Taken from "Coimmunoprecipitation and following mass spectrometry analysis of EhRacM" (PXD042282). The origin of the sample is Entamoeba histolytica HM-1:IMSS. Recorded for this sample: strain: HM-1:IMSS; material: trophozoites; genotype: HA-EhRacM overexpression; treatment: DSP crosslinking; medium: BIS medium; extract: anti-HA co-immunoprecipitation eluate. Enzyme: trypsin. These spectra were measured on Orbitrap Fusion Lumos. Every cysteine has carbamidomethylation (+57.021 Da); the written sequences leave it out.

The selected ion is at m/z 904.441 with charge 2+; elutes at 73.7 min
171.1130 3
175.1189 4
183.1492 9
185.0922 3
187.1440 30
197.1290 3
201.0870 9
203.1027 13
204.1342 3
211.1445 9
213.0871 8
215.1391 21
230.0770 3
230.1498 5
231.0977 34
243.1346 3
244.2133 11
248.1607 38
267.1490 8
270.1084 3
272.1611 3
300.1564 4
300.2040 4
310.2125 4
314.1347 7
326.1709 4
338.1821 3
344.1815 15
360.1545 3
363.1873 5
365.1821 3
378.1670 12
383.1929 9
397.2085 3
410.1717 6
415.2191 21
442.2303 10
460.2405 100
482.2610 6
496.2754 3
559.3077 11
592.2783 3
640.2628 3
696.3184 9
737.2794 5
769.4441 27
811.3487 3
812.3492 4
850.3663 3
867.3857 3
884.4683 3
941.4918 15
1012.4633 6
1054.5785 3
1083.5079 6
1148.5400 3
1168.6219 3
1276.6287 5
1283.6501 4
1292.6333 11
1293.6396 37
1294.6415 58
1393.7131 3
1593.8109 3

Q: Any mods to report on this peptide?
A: No reportable modification.

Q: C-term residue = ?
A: Lysine (K)

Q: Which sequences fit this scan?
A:
- TEFFDNLGDPIVPDTK: 99%

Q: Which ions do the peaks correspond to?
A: {"248.1607": "y2", "363.1873": "y3", "460.2405": "y4", "559.3077": "y5", "769.4441": "y7", "884.4683": "y8", "941.4918": "y9", "1054.5785": "y10", "1168.6219": "y11", "1283.6501": "y12", "231.0977": "b2", "378.1670": "b3", "640.2628": "b5", "867.3857": "b7", "230.1498": "y2-18", "442.2303": "y4-18", "213.0871": "b2-18", "360.1545": "b3-18", "737.2794": "b6-17", "850.3663": "b7-17", "203.1027": "a2", "171.1130": "int. LG", "183.1492": "int. PI-28", "197.1290": "int. VP", "211.1445": "int. PI", "230.0770": "int. DN", "270.1084": "int. GDP", "310.2125": "int. PIV", "314.1347": "int. PDT", "326.1709": "int. DPI", "383.1929": "int. LGDP", "410.1717": "int. FFD"}
Another precursor seems to contribute: TIEAVPIASIDGFTEDK/2 at m/z 903.46, with b2 215.1391, b3 344.1815, b4 415.2191, y6 696.3184, y7 811.3487, y12 1292.6333